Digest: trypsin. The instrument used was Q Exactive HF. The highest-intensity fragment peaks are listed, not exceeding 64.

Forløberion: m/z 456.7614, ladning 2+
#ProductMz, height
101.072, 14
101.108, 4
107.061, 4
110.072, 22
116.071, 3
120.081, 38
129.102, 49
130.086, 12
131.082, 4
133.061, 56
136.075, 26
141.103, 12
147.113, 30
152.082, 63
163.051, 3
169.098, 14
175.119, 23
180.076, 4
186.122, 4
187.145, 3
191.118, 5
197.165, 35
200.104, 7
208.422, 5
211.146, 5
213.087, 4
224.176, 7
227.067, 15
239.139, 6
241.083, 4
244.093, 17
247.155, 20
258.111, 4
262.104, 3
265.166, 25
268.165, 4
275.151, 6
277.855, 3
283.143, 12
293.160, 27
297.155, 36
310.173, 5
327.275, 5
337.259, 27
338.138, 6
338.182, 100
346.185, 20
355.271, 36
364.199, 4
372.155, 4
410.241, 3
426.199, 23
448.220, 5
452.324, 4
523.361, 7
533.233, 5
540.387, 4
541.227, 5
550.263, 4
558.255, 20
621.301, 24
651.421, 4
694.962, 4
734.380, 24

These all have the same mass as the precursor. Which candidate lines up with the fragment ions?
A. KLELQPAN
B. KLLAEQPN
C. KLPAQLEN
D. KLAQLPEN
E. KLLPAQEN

Final answer: E, KLLPAQEN.

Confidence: 0.99
Matched peaks: {"y_1": 133.06, "y_2": 262.10, "y_5": 558.26, "b_3": 355.27, "b_4": 452.32, "b_5": 523.36, "b_6": 651.42, "y_2-H2O": 244.09, "y_3-H2O": 372.16, "y_5-NH3": 541.23, "b_2-H2O": 224.18, "b_3-H2O": 337.26, "a_1": 101.11, "a_3": 327.28, "internal-PAQ": 297.16, "internal-LPAQ": 410.24, "internal-PAQE": 426.20, "Imm-Q": 101.07}